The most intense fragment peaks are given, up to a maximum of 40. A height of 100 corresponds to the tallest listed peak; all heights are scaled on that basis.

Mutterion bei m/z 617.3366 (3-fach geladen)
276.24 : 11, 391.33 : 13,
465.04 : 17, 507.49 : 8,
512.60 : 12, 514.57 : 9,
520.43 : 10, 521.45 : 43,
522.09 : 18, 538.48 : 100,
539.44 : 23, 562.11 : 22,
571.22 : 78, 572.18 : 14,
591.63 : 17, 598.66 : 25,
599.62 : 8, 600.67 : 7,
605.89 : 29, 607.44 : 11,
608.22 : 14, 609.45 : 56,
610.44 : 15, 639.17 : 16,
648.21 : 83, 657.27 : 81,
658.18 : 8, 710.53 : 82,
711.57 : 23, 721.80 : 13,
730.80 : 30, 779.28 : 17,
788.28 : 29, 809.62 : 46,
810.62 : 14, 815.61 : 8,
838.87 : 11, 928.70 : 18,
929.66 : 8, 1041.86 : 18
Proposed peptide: IRDTVTELLVTAFDTR 99%
Molecular formula: C81H136N22O27
Monoisotopic mass: 1848.9945 Da
Precursor error: -3.5 ppm
Explained intensity: 83%
Cleavages seen: 9 of 15
Observed mass: 1848.988 Da
Residues whose order the peaks leave open: I1-E7
What each peak is:
- 276.24: y2 +TR
- 391.33: y3 +D
- 538.48: y4 +F
- 609.45: y5 +A
- 710.53: y6 +T
- 809.62: y7 +V
- 815.61: b7
- 928.70: b8 +L
- 465.04: b8(2+)
- 1041.86: b9 +L
- 521.45: b9(2+)
- 571.22: b10(2+) +V
- 657.27: b12(2+) +TA
- 730.80: b13(2+) +F
- 788.28: b14(2+) +D
- 838.87: b15(2+) +T
- 520.43: y4-H2O
- 512.60: b9-H2O(2+)
- 562.11: b10-H2O(2+)
- 648.21: b12-H2O(2+)
- 721.80: b13-H2O(2+)
- 779.28: b14-H2O(2+)
- 539.44: y4 M+1
- 610.44: y5 M+1
- 711.57: y6 M+1
- 810.62: y7 M+1
- 929.66: b8 M+1

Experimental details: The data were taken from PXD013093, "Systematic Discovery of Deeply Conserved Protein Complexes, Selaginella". Sample origin: Selaginella moellendorffii. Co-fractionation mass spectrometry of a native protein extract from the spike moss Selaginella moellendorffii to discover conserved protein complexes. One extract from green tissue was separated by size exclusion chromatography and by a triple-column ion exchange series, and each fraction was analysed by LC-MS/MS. Experimental condition: run type: fraction series; material: green tissue; extract: native protein extract, size exclusion chromatography; fraction: SEC fraction 23. The proteins underwent trypsin digestion. Measurements were performed with Orbitrap Fusion Lumos as the instrument. Expect fragment mass errors of up to 0.5 m/z.